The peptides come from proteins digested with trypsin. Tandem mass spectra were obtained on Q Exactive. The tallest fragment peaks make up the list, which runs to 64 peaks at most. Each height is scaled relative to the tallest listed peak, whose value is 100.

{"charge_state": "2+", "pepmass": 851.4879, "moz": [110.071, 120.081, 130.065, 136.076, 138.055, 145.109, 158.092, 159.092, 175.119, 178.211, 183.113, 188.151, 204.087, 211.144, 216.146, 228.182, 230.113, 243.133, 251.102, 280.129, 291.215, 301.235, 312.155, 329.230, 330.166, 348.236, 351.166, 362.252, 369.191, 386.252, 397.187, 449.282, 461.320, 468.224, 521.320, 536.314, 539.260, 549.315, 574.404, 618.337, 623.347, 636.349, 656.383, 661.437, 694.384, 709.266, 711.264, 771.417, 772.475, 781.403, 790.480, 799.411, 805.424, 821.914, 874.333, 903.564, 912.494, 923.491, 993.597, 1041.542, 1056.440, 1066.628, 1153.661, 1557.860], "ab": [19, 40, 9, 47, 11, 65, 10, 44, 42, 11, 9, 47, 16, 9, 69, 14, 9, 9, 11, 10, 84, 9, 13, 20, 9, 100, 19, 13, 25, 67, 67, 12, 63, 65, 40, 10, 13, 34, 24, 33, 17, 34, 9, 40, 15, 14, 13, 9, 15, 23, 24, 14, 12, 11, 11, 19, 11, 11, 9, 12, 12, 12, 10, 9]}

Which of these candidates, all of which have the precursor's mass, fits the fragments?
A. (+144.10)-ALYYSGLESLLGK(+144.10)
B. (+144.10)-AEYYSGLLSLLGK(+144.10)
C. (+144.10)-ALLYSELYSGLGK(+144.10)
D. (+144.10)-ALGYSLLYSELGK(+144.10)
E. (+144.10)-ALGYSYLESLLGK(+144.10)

The answer is E.

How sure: confident, 99%
Peak annotations: y1 +K(+144.10) 291.215 | y2 +G 348.236 | y3 +L 461.320 | y4 +L 574.404 | y5 +S 661.437 | y6 +E 790.480 | y7 +L 903.564 | y8 +Y 1066.628 | y9 +S 1153.661 | b1 +(+144.10)-A 216.146 | b2 +L 329.230 | b3 +G 386.252 | b4 +Y 549.315 | b5 +S 636.349 | b6 +Y 799.411 | b7 +L 912.494 | b8 +E 1041.542 | y6-18 772.475 | b5-18 618.337 | b6-18 781.403 | a1 188.151 | a2 301.235 | a4 521.320 | a6 771.417 | int. LE 243.133 | int. YS 251.102 | int. LES-18 312.155 | int. LES 330.166 | imm Y 136.076 | cleaved tag 145.109